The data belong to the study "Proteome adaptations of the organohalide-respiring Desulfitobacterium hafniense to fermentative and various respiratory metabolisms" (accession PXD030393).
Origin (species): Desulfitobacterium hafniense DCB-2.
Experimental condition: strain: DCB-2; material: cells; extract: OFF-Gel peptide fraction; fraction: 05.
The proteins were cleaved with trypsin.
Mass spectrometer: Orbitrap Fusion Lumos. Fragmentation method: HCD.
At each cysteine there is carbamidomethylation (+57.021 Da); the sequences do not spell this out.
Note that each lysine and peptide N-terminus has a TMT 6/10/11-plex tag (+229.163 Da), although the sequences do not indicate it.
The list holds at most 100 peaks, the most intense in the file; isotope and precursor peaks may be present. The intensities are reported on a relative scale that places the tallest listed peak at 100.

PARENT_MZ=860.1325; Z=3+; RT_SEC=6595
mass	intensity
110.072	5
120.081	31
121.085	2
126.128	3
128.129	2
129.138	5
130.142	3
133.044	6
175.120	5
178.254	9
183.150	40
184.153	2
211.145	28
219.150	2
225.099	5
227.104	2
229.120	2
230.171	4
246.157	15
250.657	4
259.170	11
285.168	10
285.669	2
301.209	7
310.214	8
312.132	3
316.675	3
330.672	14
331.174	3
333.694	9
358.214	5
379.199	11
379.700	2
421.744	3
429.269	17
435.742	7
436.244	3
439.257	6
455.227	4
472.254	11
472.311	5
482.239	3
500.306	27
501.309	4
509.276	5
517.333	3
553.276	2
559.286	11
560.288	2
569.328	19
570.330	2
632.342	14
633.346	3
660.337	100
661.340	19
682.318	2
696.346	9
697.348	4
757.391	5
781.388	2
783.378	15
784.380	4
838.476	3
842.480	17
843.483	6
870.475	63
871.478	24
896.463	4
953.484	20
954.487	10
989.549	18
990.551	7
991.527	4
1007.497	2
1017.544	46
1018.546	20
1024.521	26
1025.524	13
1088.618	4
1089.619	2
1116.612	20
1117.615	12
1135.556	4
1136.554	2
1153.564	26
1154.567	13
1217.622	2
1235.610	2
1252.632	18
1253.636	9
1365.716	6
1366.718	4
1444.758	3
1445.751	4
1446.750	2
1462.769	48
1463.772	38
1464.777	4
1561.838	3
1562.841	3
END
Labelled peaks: immonium H at 110.07, immonium F at 120.08, immonium F iso1 at 121.09, reporter ion at 126.13, reporter ion at 128.13, reporter ion at 129.14, reporter ion at 130.14, immonium C(cam) at 133.04, y1 at 175.12, internal PL-CO at 183.15, internal PL-CO iso1 at 184.15, internal PL at 211.15, internal SH at 225.10, internal PE at 227.10, internal VE at 229.12, intact tag at 230.17, y2 at 246.16, b1 at 301.21, internal VPL at 310.21, internal SHS at 312.13, internal PLF at 358.21, b2 at 429.27, internal PLVE at 439.26, y4-NH3 at 455.23, y4 at 472.25, a3 at 472.31, b3 at 500.31, b3 iso1 at 501.31, y5 at 559.29, y5 iso1 at 560.29, a4 at 632.34, a4 iso1 at 633.35, b4 at 660.34, b4 iso1 at 661.34, y6 at 696.35, y6 iso1 at 697.35, b5 at 757.39, y7 at 783.38, y7 iso1 at 784.38, a6 at 842.48, a6 iso1 at 843.48, b6 at 870.48, b6 iso1 at 871.48, y8 at 896.46, y9 at 953.48, y9 iso1 at 954.49, a7 at 989.55, a7 iso1 at 990.55, y10-NH3 at 1007.50, b7 at 1017.54, b7 iso1 at 1018.55, y10 at 1024.52, y10 iso1 at 1025.52, a8 at 1088.62, a8 iso1 at 1089.62, b8 at 1116.61, b8 iso1 at 1117.62, y11-H2O at 1135.56, y11-H2O iso1 at 1136.55, y11 at 1153.56, y11 iso1 at 1154.57, y12-NH3 at 1235.61, y12 at 1252.63, y12 iso1 at 1253.64, y13 at 1365.72, y13 iso1 at 1366.72, y14-H2O at 1444.76, y14-NH3 at 1445.75, y14-NH3 iso1 at 1446.75, y14 at 1462.77, y14 iso1 at 1463.77, y14 iso2 at 1464.78, y15 at 1561.84, y15 iso1 at 1562.84
Sequence: AQACPLFVPLVEAGLSHSPEAR [99%]
Mods: only the fixed ones
Error: +7.0 ppm
Bonds covered: 20 of 21
From protein: Glutamate racemase (murI, B8FVK7)
Location: 164-185
Taxon: Desulfitobacterium hafniense
Precursor neutral mass: 2577.376 Da
Order taken from the database: P19-E20